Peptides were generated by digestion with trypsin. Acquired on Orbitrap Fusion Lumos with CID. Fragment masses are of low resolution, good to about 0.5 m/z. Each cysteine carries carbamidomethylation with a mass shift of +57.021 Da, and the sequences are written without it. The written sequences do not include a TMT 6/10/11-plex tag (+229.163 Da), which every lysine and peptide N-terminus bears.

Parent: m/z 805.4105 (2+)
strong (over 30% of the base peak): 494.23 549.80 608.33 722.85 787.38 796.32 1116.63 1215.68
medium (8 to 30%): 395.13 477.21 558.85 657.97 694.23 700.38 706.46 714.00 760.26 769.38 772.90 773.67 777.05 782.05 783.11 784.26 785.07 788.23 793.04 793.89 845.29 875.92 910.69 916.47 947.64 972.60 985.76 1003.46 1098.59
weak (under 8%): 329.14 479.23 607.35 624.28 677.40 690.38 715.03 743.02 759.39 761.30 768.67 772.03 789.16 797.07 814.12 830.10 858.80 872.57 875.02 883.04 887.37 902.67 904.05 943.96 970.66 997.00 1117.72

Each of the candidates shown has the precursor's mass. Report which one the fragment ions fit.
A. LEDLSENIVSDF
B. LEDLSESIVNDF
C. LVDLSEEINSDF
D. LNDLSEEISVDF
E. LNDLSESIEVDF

The answer is B. Matched fragment ions of the b and y series: 5 for A, 11 for B, 0 for C, 1 for D and 1 for E.

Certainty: 0.99
What each peak is:
mz,ion
395.13,y3
477.21,y4-NH3
494.23,y4
607.35,y5
694.23,y6
700.38,b4
759.39,a5
769.38,b5-H2O
787.38,b5
788.23,b5 isotope
796.32,precursor-H2O++
916.47,b6
1003.46,b7
1098.59,b8-H2O
1116.63,b8
1117.72,b8 isotope
1215.68,b9